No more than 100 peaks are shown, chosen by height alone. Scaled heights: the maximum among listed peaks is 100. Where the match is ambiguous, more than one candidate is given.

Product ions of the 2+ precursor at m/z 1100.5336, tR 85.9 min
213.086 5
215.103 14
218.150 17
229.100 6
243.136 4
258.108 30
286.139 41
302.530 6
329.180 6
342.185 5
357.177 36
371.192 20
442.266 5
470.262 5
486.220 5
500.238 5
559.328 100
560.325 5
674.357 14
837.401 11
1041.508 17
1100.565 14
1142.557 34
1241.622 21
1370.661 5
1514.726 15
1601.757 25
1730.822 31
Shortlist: {"VDAAIESGSEVTGFYDPMIAK": "confident, 99%"}
PTMs: none | Elemental formula: C97H150N22O34S | Calculated monoisotopic mass: 2199.0406 Da | Precursor error: +5.5 ppm | Cleavages seen: 13 of 20 | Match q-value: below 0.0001 | Neutral mass: 2199.053 Da
Annotated peaks:
m/z 213.086: internal-DP
m/z 215.103: b2
m/z 218.150: y2
m/z 229.100: internal-PM
m/z 243.136: internal-IE
m/z 258.108: internal-DAA
m/z 286.139: b3
m/z 329.180: a4
m/z 342.185: internal-PMI
m/z 357.177: b4
m/z 371.192: internal-DAAI
m/z 442.266: a5
m/z 470.262: b5
m/z 559.328: y5
m/z 674.357: y6
m/z 1041.508: y9
m/z 1142.557: y10
m/z 1241.622: y11
m/z 1370.661: y12
m/z 1514.726: y14
m/z 1601.757: y15

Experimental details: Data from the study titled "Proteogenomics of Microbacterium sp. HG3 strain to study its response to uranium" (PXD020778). The sample was obtained from Microbacterium sp. Experimental condition: strain: HG3. Peptides were produced with trypsin as the protease. The peptides were measured on Q Exactive HF.